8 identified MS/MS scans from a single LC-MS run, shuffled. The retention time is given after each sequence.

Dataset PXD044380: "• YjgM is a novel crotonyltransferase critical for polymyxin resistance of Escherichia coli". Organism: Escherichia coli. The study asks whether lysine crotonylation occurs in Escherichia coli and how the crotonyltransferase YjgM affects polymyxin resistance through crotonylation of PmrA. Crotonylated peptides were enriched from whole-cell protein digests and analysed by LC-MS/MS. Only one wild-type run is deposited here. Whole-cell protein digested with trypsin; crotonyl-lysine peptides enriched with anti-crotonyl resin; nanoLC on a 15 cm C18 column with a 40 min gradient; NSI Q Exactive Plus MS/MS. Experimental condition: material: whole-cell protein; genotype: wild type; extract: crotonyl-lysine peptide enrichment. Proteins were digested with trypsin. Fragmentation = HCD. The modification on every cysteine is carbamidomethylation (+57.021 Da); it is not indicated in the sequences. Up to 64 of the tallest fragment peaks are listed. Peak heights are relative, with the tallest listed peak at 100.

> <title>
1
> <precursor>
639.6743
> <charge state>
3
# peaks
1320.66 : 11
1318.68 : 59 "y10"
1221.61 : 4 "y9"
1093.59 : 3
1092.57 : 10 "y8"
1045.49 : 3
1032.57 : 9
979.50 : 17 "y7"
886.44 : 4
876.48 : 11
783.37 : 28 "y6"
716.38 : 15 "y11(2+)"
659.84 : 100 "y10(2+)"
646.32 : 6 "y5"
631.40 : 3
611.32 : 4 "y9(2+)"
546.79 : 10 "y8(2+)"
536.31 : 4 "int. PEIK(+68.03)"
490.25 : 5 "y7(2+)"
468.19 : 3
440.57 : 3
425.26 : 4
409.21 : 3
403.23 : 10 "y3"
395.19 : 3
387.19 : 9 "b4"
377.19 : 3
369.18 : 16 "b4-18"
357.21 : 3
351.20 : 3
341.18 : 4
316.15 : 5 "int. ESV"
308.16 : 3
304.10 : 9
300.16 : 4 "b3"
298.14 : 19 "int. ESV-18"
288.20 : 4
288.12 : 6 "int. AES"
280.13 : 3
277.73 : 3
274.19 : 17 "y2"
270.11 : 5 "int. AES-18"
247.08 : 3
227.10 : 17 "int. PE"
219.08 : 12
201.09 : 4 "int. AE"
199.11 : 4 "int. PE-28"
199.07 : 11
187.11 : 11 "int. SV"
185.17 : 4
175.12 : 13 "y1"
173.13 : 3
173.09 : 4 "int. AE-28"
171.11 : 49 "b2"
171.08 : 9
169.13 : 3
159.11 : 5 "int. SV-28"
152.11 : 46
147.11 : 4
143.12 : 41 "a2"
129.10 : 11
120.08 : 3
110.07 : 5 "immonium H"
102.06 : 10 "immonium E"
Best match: VAESVIPEIK(+68.03)HQDEVR
Posterior probability: 0.99
Elution time: 25.8 minutes

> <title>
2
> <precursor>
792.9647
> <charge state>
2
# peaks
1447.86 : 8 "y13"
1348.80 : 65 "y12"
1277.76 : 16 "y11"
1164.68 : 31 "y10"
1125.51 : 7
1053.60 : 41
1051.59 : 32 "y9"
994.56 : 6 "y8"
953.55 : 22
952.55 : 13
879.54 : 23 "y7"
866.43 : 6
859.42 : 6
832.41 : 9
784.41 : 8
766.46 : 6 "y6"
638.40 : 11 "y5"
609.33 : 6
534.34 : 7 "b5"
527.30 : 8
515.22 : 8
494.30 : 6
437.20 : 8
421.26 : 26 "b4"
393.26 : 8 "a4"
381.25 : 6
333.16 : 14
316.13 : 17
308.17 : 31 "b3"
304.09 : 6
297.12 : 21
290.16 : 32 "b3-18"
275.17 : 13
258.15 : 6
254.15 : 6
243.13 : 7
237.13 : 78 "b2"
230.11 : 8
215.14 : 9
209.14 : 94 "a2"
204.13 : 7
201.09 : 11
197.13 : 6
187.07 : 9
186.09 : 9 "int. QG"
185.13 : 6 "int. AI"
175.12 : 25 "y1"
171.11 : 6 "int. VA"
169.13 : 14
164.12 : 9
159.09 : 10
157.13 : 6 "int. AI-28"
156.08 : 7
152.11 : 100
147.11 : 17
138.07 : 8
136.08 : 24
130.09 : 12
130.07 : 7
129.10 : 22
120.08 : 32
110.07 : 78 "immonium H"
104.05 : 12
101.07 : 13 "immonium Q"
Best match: HVAILGDLQGPK(+68.03)IR
Posterior probability: 0.99
Elution time: 30.0 minutes

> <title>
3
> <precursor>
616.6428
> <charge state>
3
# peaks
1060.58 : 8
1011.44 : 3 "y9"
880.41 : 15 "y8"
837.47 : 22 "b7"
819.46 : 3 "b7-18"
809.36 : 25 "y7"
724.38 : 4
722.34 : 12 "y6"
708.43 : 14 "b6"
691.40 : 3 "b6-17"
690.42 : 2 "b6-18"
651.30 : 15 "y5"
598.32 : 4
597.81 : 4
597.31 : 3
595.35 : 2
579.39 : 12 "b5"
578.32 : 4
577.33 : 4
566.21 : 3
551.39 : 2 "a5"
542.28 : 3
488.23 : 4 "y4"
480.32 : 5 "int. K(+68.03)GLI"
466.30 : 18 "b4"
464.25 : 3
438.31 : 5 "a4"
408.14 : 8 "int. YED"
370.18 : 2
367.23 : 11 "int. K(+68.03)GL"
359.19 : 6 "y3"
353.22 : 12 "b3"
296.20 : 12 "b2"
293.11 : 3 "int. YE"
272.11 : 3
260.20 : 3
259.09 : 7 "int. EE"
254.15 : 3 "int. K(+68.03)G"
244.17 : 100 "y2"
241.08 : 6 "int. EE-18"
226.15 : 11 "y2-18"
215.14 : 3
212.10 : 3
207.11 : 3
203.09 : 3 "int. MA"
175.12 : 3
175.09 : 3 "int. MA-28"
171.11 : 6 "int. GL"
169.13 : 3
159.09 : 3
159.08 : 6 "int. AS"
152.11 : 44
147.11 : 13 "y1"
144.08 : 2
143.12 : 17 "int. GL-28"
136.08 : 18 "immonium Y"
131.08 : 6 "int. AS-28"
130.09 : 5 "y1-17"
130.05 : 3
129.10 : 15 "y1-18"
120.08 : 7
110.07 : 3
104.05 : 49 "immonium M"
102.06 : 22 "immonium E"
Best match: VK(+68.03)GLIEEMASAYEDPK
Posterior probability: 0.99
Elution time: 42.6 minutes

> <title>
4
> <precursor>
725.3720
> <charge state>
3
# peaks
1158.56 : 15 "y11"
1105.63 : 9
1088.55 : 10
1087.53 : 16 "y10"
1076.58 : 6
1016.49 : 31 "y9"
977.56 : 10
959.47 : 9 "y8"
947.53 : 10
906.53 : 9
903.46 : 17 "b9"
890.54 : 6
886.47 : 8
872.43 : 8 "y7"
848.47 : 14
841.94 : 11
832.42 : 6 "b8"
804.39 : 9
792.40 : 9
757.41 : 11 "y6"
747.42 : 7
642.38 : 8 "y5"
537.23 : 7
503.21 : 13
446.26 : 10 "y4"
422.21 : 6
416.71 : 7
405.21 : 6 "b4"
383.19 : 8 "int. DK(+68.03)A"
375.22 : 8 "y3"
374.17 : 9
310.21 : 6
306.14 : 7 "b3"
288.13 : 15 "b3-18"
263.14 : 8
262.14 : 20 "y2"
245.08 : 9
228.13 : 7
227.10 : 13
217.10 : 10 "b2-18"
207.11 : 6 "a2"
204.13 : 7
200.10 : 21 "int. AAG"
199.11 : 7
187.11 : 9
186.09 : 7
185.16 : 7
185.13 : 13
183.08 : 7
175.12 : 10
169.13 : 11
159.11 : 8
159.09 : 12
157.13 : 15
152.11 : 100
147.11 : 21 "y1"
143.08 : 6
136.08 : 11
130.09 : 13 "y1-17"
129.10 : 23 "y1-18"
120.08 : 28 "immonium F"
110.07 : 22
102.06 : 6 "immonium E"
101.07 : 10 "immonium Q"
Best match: FSAVLEQGAIAAGSDDK(+68.03)AIDK
Posterior probability: 0.99
Elution time: 32.0 minutes

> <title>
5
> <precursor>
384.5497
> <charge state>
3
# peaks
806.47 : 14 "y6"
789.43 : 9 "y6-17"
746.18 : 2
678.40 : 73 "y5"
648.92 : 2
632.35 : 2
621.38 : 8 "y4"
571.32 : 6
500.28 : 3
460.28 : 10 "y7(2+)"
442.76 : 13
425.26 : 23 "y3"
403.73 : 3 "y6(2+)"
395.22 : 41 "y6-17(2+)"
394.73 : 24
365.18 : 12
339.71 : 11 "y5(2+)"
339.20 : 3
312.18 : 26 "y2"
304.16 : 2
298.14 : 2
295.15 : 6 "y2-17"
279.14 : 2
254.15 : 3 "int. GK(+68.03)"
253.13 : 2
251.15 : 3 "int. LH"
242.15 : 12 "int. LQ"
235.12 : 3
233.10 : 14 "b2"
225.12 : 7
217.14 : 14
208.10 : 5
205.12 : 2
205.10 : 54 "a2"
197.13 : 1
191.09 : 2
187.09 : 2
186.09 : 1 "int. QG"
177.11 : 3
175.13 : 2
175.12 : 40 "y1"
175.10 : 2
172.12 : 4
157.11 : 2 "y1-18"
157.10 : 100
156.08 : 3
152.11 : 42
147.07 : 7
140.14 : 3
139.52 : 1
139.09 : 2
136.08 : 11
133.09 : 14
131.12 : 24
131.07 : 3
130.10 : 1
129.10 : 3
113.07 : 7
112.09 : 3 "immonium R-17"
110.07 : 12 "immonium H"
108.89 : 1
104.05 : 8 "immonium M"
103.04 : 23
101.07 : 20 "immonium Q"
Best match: TMLQGK(+68.03)LHR
Posterior probability: 0.99
Elution time: 12.8 minutes

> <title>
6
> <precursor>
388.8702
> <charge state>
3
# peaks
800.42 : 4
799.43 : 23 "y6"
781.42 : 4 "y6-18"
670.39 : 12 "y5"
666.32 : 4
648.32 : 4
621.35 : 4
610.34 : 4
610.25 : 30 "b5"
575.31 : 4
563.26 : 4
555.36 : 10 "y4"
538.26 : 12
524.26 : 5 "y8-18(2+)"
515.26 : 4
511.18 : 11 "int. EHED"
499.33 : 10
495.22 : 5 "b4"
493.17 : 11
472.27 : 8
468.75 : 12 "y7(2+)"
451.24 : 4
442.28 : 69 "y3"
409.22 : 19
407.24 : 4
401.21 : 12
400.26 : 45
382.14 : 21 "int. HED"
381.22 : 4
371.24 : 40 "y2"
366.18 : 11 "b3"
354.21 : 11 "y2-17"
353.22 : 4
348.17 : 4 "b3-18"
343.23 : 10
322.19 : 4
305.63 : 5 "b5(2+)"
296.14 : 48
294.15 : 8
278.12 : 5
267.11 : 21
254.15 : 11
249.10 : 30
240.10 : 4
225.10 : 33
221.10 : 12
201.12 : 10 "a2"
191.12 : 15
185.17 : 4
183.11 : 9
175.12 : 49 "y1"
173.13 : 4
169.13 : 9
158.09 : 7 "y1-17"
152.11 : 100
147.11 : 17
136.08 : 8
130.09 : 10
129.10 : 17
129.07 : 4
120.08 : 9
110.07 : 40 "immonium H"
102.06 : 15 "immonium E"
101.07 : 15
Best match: VEHEDIAK(+68.03)R
Posterior probability: 0.99
Elution time: 4.6 minutes

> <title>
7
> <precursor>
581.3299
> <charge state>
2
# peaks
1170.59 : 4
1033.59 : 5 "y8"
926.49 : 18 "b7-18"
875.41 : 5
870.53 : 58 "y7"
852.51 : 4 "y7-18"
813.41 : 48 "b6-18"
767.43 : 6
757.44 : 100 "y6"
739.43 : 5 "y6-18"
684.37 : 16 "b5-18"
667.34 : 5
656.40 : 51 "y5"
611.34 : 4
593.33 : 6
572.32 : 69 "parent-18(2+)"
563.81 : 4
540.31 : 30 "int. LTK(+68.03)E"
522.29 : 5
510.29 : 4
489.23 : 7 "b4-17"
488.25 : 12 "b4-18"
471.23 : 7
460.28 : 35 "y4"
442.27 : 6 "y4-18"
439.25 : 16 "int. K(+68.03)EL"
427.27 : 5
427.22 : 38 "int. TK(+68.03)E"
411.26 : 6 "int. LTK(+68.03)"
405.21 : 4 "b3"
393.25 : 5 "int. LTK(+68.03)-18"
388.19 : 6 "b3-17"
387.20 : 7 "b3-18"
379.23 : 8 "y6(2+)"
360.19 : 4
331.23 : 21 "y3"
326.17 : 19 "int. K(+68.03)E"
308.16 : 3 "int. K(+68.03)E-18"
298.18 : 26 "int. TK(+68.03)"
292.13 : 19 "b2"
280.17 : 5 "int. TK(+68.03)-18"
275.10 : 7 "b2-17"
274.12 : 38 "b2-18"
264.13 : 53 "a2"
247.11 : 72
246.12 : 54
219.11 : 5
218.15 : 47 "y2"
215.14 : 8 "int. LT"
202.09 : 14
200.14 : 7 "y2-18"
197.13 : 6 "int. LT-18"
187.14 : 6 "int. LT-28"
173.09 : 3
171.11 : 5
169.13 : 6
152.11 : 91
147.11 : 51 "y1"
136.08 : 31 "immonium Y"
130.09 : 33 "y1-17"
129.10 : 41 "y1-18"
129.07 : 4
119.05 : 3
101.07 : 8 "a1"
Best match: QYLTK(+68.03)ELAK
Posterior probability: 0.99
Elution time: 18.6 minutes

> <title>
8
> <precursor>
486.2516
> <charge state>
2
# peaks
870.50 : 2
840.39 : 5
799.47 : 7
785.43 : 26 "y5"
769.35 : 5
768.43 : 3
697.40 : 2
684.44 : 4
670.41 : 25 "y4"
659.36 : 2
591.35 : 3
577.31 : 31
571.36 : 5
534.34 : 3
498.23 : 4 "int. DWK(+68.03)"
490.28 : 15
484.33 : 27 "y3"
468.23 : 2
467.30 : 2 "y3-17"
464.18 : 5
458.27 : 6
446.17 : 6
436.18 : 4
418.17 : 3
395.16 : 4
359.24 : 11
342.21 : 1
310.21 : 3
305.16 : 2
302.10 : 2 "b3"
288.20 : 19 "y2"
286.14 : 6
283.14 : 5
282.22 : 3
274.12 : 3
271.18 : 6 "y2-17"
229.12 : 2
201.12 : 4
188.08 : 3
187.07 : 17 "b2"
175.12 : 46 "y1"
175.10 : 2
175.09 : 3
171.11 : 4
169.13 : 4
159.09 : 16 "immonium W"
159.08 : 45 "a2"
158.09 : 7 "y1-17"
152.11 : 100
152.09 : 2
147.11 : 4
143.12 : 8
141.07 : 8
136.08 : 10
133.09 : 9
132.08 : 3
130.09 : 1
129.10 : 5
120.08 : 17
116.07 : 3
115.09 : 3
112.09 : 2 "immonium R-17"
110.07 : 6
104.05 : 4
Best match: DADWK(+68.03)IR
Posterior probability: 0.99
Elution time: 19.3 minutes